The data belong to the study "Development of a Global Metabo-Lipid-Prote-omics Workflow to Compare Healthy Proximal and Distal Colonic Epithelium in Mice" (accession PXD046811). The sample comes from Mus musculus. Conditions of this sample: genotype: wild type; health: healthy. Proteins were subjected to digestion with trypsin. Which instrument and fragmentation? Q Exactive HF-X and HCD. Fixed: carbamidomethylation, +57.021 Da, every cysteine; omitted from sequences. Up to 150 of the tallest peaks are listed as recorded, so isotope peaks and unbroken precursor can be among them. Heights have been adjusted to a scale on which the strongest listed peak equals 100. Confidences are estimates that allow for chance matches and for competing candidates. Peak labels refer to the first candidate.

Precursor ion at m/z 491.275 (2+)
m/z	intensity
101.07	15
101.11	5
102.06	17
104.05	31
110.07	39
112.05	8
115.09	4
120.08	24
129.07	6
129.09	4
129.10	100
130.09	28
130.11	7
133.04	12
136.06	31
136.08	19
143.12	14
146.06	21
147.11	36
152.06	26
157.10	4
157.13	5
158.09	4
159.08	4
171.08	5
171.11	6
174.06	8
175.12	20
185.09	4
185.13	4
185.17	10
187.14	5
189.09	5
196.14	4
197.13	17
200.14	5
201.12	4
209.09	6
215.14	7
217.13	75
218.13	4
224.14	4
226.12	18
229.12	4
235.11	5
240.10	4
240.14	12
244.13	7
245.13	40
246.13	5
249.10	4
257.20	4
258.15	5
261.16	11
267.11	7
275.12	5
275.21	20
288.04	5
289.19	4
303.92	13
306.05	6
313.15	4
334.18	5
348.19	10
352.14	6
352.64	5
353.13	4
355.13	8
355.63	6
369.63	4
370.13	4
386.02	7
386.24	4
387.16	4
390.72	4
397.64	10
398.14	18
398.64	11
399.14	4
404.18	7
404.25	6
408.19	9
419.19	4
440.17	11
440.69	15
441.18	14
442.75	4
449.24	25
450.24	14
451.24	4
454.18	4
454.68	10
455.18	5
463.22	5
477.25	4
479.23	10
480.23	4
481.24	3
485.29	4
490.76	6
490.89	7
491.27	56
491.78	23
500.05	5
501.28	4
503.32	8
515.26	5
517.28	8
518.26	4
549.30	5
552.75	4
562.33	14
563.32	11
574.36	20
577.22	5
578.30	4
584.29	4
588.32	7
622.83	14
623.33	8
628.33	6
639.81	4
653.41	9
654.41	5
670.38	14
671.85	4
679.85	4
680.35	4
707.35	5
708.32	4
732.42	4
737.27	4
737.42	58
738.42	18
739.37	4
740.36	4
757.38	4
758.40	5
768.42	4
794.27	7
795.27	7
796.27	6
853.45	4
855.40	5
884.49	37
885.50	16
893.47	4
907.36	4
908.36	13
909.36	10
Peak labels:
y_1 +K 147.11
y_2 +K 275.21
y_3 +E 404.25
y_4 +V 503.32
y_5 +A 574.36
y_6 +Y 737.42
y_7 +F 884.49
y_7^2 442.75
b_2 +PF 245.13
b_3 +Y 408.19
b_4 +A 479.23
b_5 +V 578.30
b_6 +E 707.35
y_1-H2O 129.10
y_1-NH3 130.09
y_2-H2O 257.20
y_3-H2O 386.24
a_2 217.13
parent^2 491.27
int. YAV 334.18
int. YAVE 463.22
int. FYAV 481.24
immonium K 101.11
immonium E 102.06
immonium F 120.08
immonium Y 136.08
y_1-H2O 13C 130.11
a_2 13C 218.13
b_2 13C 246.13
b_4 13C 480.23
parent^2 13C 491.78
y_6 13C 738.42
y_7 13C 885.50
Top hit: PFYAVEKK
Estimated confidence: high
Alternatives: n/a
Monoisotopic mass: 980.5331 Da
Matched intensity: 42%
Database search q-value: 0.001
Source protein: Lipoma-preferred partner homolog (Lpp, Q8BFW7)
Residues: 456-463
Stretches of unproven order: none